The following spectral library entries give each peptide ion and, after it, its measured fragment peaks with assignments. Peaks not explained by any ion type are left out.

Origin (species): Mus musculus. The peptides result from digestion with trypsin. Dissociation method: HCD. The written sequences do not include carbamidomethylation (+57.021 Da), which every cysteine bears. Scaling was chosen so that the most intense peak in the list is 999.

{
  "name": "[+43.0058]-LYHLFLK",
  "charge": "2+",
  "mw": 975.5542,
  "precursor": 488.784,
  "mz_values": [110.072, 120.081, 129.102, 130.087, 136.076, 147.113, 157.097, 223.156, 233.165, 242.187, 251.150, 260.197, 261.161, 301.130, 329.208, 398.219, 407.266, 410.739, 414.213, 457.220, 511.304, 520.350, 561.283, 570.305, 657.410, 717.372, 820.470],
  "intensity_values": [540, 125, 999, 415, 555, 459, 176, 42, 58, 34, 233, 183, 52, 180, 169, 163, 253, 109, 312, 247, 50, 324, 40, 246, 438, 151, 227],
  "label": ["H immonium", "F immonium", "a(1)", "y(1)-NH3", "Y immonium", "y(1)", "b(1)", "internal HL-CO", "internal LF-CO", "y(2)-H2O", "internal HL", "y(2)", "internal LF", "internal YH", "y(5)²⁺", "internal HLF", "y(3)", "y(6)²⁺", "internal YHL", "b(3)", "internal HLFL", "y(4)", "internal YHLF", "b(4)", "y(5)", "b(5)", "y(6)"]
}
Conf.: 85%

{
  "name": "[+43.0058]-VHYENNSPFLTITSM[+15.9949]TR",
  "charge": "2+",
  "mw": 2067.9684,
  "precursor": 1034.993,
  "mz_values": [110.072, 120.081, 136.075, 175.119, 252.146, 273.135, 276.167, 280.141, 293.113, 301.130, 412.162, 415.209, 430.172, 443.204, 446.236, 510.234, 521.200, 544.215, 547.284, 572.248, 611.282, 660.369, 686.292, 724.369, 761.417, 772.335, 783.313, 800.335, 825.414, 869.355, 870.338, 874.499, 887.364, 931.956, 938.497, 954.947, 955.449, 963.957, 1002.994, 1003.494, 1021.572, 1085.577, 1118.621, 1131.484, 1182.618, 1205.658, 1269.654, 1319.697, 1383.694, 1433.740, 1480.725, 1497.741, 1562.780, 1609.752, 1626.786, 1725.852, 1789.842],
  "intensity_values": [560, 19, 18, 93, 32, 104, 80, 999, 24, 233, 93, 35, 79, 226, 29, 30, 24, 31, 74, 222, 171, 74, 76, 81, 134, 22, 23, 74, 157, 28, 28, 38, 94, 146, 34, 27, 106, 145, 33, 72, 27, 24, 450, 23, 393, 172, 134, 97, 108, 189, 26, 144, 254, 23, 145, 190, 108],
  "label": ["H immonium", "F immonium", "Y immonium", "y(1)", "a(2)", "internal HY-CO", "y(2)", "b(2)", "internal YE", "internal HY", "internal HYE-H2O", "a(3)", "internal HYE", "b(3)", "y(4)-CH4SO", "y(4)", "internal YENN", "internal HYEN", "y(5)-CH4SO", "b(4)", "y(5)", "y(6)-CH4SO", "b(5)", "y(6)", "y(7)-CH4SO", "a(6)", "b(6)-NH3", "b(6)", "y(7)", "b(7)-H2O", "b(7)-NH3", "y(8)-CH4SO", "b(7)", "y(16)-CH4SO²⁺", "y(8)", "y(16)-H2O²⁺", "y(16)-NH3²⁺", "y(16)²⁺", "prec-CH4SO²⁺", "prec-CH4SO²⁺ 13C", "y(9)-CH4SO", "y(9)", "y(10)-CH4SO", "b(9)", "y(10)", "y(11)-CH4SO", "y(11)", "y(12)-CH4SO", "y(12)", "y(13)-CH4SO", "y(13)-NH3", "y(13)", "y(14)-CH4SO", "y(14)-NH3", "y(14)", "y(15)-CH4SO", "y(15)"]
}
Conf.: 90%

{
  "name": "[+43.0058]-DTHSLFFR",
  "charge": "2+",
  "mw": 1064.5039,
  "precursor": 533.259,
  "mz_values": [110.072, 112.087, 120.081, 131.045, 158.093, 159.040, 175.119, 201.123, 211.119, 221.104, 225.098, 239.114, 305.160, 308.135, 322.187, 326.146, 348.192, 369.152, 379.137, 394.713, 397.147, 403.719, 445.237, 452.230, 454.243, 466.167, 469.255, 484.179, 524.748, 579.253, 582.340, 651.362, 652.347, 669.372, 806.429],
  "intensity_values": [676, 16, 128, 44, 37, 51, 179, 33, 54, 20, 63, 141, 84, 20, 71, 20, 15, 19, 22, 109, 60, 225, 45, 57, 97, 12, 149, 59, 16, 35, 233, 46, 12, 999, 186],
  "label": ["H immonium", "R-NH3 immonium", "F immonium", "a(1)", "y(1)-NH3", "b(1)", "y(1)", "internal SL", "internal TH-CO", "internal TH-H2O", "internal HS", "internal TH", "y(2)-NH3", "internal THS-H2O", "y(2)", "internal THS", "internal SLF", "a(3)", "b(3)-H2O", "y(6)-H2O²⁺", "b(3)", "y(6)²⁺", "y(7)-H2O²⁺", "y(3)-NH3", "y(7)²⁺", "b(4)-H2O", "y(3)", "b(4)", "prec-NH3²⁺", "b(5)-H2O", "y(4)", "y(5)-H2O", "y(5)-NH3", "y(5)", "y(6)"]
}
Conf.: 90%

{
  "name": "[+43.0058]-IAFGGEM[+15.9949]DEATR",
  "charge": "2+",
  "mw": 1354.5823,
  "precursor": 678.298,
  "mz_values": [102.055, 120.081, 129.102, 157.097, 175.119, 191.118, 205.098, 219.112, 228.134, 244.093, 262.119, 276.134, 276.167, 347.204, 375.202, 476.247, 491.200, 591.272, 674.310, 738.308, 803.355, 860.374, 917.396, 924.374, 981.394, 1064.458, 1128.468, 1135.502, 1199.498],
  "intensity_values": [54, 861, 760, 827, 368, 240, 43, 39, 759, 38, 36, 61, 70, 215, 46, 253, 114, 190, 152, 182, 48, 370, 999, 257, 727, 290, 166, 322, 140],
  "label": ["E immonium", "F immonium", "a(1)", "b(1)", "y(1)", "internal AF-CO", "internal FG", "internal AF", "b(2)", "internal GGE", "internal FGG", "internal AFG", "y(2)", "y(3)", "b(3)", "y(4)", "y(9)²⁺", "y(5)", "y(6)-CH4SO", "y(6)", "y(7)-CH4SO", "y(8)-CH4SO", "y(9)-CH4SO", "y(8)", "y(9)", "y(10)-CH4SO", "y(10)", "y(11)-CH4SO", "y(11)"]
}
Conf.: 90%